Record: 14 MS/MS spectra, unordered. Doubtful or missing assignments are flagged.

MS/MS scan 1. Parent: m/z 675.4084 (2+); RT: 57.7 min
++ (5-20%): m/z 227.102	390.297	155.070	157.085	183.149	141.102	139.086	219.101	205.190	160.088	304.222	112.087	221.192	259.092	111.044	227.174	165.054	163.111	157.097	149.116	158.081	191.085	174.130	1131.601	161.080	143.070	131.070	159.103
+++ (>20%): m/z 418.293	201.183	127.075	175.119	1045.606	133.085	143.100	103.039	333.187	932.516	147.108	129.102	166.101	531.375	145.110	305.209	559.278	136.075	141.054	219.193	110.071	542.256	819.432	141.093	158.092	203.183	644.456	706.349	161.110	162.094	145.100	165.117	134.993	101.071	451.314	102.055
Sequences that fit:
* (itraq8)-LLLFPEGTR | 85%
* other | 15%
Intensity explained: 32%
Cleavages seen: 6 of 8
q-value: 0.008
Taxon: Drosophila melanogaster
Order not fixed by the main ion series: P5-E6, G7-T8
Marked peaks:
418.293: b1
175.119: y1
333.187: y3
932.516: y8
531.375: b2
305.209: tag ion
559.278: y5
542.256: y5-NH3
819.432: y7
158.092: y1-NH3
644.456: b3
706.349: y6
102.055: imm(E)
390.297: a1
112.087: imm(R-NH3)

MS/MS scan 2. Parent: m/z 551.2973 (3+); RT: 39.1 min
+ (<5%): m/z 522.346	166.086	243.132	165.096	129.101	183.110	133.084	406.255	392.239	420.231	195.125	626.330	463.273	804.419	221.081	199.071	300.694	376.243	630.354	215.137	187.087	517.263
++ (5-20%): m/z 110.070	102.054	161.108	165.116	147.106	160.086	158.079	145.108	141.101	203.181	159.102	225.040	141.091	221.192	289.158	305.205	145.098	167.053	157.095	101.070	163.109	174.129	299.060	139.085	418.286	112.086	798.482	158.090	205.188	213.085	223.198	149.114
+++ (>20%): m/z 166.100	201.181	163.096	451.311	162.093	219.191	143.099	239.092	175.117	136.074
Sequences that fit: none found

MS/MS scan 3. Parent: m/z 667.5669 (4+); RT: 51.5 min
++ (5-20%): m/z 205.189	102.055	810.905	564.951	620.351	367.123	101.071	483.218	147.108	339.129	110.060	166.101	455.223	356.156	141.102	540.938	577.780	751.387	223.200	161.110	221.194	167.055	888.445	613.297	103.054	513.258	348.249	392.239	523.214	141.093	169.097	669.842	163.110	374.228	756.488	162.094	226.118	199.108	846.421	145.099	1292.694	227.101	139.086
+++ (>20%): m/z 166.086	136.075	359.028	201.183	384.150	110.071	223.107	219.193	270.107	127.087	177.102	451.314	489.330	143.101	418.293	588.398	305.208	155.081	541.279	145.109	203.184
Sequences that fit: unidentified

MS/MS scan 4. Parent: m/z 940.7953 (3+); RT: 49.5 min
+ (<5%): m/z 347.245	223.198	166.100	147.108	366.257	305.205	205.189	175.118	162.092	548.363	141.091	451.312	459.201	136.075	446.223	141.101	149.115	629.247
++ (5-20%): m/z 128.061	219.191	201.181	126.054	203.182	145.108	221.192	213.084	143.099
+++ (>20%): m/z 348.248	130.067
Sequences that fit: unassigned

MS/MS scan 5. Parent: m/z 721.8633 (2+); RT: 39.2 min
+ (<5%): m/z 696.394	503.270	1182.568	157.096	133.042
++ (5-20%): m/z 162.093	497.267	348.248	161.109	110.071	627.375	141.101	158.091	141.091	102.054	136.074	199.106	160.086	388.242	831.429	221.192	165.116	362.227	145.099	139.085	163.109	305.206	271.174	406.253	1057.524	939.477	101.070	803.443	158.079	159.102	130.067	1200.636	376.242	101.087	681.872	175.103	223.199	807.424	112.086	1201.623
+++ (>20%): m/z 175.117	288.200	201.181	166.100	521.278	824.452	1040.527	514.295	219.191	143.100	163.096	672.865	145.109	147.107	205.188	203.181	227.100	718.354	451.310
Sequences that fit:
* (itraq8)-TDQS(ph)LPELR | 98%
Intensity explained: 42%
Cleavages seen: 6 of 8
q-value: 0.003
Taxon: Drosophila melanogaster
Order not fixed by the main ion series: Q3-S4, P6-E7
Marked peaks:
175.117: y1
288.200: y2
521.278: b2
824.452: y7-H3PO4
514.295: y4
672.865: precursor-H3PO4++
718.354: b4-H3PO4
497.267: y4-NH3
627.375: y5
158.091: y1-NH3
102.054: imm(E)
831.429: b5-H3PO4
271.174: y2-NH3
406.253: b1
1057.524: b7-H3PO4
939.477: y8-H3PO4
101.070: imm(Q)
112.086: imm(R-NH3)
696.394: y6-H3PO4
503.270: b2-H2O

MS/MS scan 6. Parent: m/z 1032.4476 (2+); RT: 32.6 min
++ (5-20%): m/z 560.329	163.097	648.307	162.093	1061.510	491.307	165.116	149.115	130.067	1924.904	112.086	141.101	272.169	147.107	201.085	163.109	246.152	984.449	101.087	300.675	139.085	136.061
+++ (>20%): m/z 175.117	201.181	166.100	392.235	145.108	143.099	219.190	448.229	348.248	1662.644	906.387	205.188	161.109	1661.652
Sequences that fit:
* (itraq8)-SVS(ph)QQEDEEAEMAAR | 98%
Intensity explained: 25%
Cleavages seen: 6 of 14
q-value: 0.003
Order not fixed by the main ion series: S1-V2, S3-D7, A10-E11, M12-A13
Marked peaks:
175.117: y1
448.229: y4
906.387: y8
560.329: b3-H3PO4
648.307: y6
491.307: b2
112.086: imm(R-NH3)
246.152: y2

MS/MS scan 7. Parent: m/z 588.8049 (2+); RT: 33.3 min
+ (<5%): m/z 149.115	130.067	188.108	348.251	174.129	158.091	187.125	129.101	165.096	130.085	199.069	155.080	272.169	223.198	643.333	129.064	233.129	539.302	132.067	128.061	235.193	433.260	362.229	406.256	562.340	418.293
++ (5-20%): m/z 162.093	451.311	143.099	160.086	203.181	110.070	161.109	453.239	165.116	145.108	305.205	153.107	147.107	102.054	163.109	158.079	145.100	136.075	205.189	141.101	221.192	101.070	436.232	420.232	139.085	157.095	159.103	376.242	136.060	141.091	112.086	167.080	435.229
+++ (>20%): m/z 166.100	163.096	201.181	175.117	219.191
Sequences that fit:
* (itraq8)-DNAHPYR | 25%
* other | 75%
Marked peaks:
175.117: y1
110.070: imm(H)
136.075: imm(Y)
420.232: b1
112.086: imm(R-NH3)
435.229: y3
158.091: y1-NH3
643.333: y5

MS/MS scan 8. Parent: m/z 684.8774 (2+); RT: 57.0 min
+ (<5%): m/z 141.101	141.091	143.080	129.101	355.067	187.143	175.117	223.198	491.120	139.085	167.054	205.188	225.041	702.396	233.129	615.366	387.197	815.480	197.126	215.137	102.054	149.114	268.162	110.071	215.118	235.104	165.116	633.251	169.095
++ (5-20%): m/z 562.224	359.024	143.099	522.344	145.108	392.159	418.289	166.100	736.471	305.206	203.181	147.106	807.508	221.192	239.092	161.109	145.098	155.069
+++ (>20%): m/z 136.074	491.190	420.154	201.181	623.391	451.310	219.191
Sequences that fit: unknown

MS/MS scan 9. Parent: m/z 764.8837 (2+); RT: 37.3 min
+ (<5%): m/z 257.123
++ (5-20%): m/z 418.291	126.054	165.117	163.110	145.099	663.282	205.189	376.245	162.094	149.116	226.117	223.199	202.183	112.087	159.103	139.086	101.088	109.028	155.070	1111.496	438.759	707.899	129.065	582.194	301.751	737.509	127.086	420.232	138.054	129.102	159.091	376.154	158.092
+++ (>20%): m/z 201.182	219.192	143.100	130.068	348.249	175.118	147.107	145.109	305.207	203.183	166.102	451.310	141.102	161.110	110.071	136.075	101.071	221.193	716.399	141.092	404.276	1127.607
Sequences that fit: unassigned

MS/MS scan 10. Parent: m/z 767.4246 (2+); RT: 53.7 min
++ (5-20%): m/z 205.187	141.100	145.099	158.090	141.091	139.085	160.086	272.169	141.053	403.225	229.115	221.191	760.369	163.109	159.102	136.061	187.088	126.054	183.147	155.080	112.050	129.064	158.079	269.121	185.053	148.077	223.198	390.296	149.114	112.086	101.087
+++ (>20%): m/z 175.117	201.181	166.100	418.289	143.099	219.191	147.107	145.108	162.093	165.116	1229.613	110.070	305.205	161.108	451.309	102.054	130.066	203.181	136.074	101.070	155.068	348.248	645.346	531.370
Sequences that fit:
* (itraq8)-LLQDDLEVER | 85%
* other | 15%
Intensity explained: 26%
Cleavages seen: 6 of 9
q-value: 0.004
Taxon: Drosophila melanogaster
Order not fixed by the main ion series: Q3-D4, L6-E7, V8-E9
Marked peaks:
175.117: y1
418.289: b1
305.205: tag ion
102.054: imm(E)
101.070: imm(Q)
645.346: y5
531.370: b2
158.090: y1-NH3
403.225: y3
760.369: y6
390.296: a1
112.086: imm(R-NH3)

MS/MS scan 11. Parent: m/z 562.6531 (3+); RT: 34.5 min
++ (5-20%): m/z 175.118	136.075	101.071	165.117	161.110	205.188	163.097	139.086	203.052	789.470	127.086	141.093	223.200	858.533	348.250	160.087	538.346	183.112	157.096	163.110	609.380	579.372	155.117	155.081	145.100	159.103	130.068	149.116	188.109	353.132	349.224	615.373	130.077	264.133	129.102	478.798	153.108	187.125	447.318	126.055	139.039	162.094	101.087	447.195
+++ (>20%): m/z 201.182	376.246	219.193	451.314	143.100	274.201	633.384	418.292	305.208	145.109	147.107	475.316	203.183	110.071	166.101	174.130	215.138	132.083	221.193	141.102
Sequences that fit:
* (itraq8)-AVTGPPS(ph)IQK(itraq8) | 80%
* other | 20%
Marked peaks:
376.246: b1
451.314: y1
633.384: b4
305.208: tag ion
475.316: b2
101.071: imm(Q)
858.533: y5-H3PO4
348.250: a1
579.372: y2
615.373: b4-H2O
447.318: a2

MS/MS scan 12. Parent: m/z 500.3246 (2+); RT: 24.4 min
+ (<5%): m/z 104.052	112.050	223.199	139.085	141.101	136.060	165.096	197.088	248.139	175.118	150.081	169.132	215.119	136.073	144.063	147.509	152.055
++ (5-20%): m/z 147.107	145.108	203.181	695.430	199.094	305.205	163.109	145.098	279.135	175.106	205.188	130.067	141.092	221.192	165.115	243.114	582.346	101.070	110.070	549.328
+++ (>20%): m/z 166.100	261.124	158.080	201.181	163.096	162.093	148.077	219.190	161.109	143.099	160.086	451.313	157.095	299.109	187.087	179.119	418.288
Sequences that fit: none found

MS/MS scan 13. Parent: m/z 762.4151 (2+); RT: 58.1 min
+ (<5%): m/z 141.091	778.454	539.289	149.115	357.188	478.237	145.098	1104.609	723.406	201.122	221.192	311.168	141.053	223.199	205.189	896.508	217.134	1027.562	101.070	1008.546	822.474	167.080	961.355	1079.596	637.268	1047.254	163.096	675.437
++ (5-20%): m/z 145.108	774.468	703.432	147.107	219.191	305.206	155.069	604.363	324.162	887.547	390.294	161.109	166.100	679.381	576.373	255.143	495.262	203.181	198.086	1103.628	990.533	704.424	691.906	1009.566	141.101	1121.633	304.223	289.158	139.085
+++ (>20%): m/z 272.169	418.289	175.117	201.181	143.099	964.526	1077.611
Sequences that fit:
* (itraq8)-LWVALPTS(ph)PR | 90%
Intensity explained: 46%
Cleavages seen: 7 of 9
Taxon: Drosophila melanogaster
Order not fixed by the main ion series: P6-S8
Marked peaks:
272.169: y2
418.289: b1
175.117: y1
774.468: b4
703.432: b3
305.206: tag ion
604.363: b2
887.547: b5
390.294: a1
576.373: a2
255.143: y2-NH3
539.289: y5-H3PO4
357.188: internal-WVA
723.406: y7-H3PO4
1008.546: y9-H3PO4
822.474: y8-H3PO4
637.268: y5
675.437: a3

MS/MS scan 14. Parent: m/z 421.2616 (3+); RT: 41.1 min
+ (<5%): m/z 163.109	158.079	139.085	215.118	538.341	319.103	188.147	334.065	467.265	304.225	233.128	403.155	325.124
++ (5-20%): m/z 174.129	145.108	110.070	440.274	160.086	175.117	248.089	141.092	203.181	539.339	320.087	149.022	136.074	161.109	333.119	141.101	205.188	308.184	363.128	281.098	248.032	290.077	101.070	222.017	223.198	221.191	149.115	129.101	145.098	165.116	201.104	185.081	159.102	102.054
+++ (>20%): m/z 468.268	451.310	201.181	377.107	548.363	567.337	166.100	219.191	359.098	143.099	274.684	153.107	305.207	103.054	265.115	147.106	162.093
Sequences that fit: unidentified

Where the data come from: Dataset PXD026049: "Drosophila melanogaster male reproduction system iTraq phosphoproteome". The sample comes from Drosophila melanogaster. Male reproductive systems (testis, accessory gland, ejaculatory duct and bulb) dissected; proteins extracted, digested, iTRAQ-labelled, phosphopeptides enriched with TiO2; LC-MS/MS on Q Exactive HF. Recorded for this sample: material: male reproductive system (testis, accessory gland, ejaculatory duct, ejaculatory bulb); extract: TiO2 phosphopeptide enrichment; mixed conditions: Wolbachia wMel-infected and uninfected males, 3 replicates each. Proteins were cut into peptides with trypsin. Spectra from Q Exactive HF, fragmentation method HCD.